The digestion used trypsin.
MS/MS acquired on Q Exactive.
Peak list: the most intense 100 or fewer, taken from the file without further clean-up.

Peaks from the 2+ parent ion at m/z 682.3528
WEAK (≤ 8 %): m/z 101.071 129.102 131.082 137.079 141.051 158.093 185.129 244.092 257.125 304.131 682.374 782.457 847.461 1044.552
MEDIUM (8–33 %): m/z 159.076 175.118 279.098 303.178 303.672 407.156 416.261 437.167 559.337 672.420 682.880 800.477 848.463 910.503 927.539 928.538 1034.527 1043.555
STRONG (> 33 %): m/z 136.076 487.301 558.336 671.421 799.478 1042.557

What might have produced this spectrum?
{"GTYDQQIAALQR": 0.99}

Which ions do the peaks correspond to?
101.071 = Imm-Q | 131.082 = a2 | 136.076 = Imm-Y | 137.079 = Imm-Y M+1 | 158.093 = y1-NH3 | 159.076 = b2 | 175.118 = y1 | 185.129 = internal IA | 244.092 = internal DQ | 257.125 = internal QQ | 279.098 = internal YD | 303.178 = y2 | 304.131 = b3-H2O | 407.156 = internal YDQ | 416.261 = y3 | 437.167 = b4 | 487.301 = y4 | 558.336 = y5 | 559.337 = y5 M+1 | 671.421 = y6 | 672.420 = y6 M+1 | 782.457 = y7-NH3 | 799.478 = y7 | 800.477 = y7 M+1 | 910.503 = y8-NH3 | 927.539 = y8 | 928.538 = y8 M+1 | 1042.557 = y9 | 1043.555 = y9 M+1 | 1044.552 = y9 M+2

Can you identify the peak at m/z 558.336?
Assignment for m/z 558.336: y5, i.e. the last 5 residues (AALQR), charge 1+.